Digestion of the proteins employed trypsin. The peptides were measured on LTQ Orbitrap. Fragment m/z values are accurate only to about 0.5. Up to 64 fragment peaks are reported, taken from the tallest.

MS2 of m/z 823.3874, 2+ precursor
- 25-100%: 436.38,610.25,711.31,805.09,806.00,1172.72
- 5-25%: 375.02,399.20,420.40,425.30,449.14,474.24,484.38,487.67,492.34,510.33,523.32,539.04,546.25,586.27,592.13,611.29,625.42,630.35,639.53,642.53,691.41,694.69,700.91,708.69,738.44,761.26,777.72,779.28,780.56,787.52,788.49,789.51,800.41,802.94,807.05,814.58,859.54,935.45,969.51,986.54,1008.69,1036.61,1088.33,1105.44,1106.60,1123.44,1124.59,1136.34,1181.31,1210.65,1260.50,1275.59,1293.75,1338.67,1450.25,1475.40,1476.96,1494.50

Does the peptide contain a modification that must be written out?
Yes, the peptide carries a heavy SILAC label on K16.

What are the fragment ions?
{"436.38": "y4+", "474.24": "b5+", "523.32": "y5+", "610.25": "y6+", "611.29": "y6+ isotope", "630.35": "y12++", "642.53": "b7-H2O+", "711.31": "y7+", "738.44": "y14++", "788.49": "b8+", "814.58": "precursor-H2O++", "935.45": "b9+", "969.51": "y9-NH3+", "986.54": "y9+", "1036.61": "b10+", "1105.44": "b11-H2O+", "1123.44": "b11+", "1124.59": "b11+ isotope", "1172.72": "y11+", "1210.65": "b12+"}

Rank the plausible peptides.
AVDTSGEQFTSSPGEK[Label:13C(6)]
ID confidence: 0.99
Other candidates: nothing close

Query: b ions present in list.
b5, b8, b9, b10, b11 and b12.

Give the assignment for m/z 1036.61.
The peak at m/z 1036.61 comes from b10+, that is, the first 10 residues (AVDTSGEQFT), charge 1+.

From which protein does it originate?
Protein O-glucosyltransferase 2 (Poglut2, Q9JHP7), residues 54 to 69.

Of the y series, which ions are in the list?
y4, y5, y6, y7, y9, y11, y12 and y14.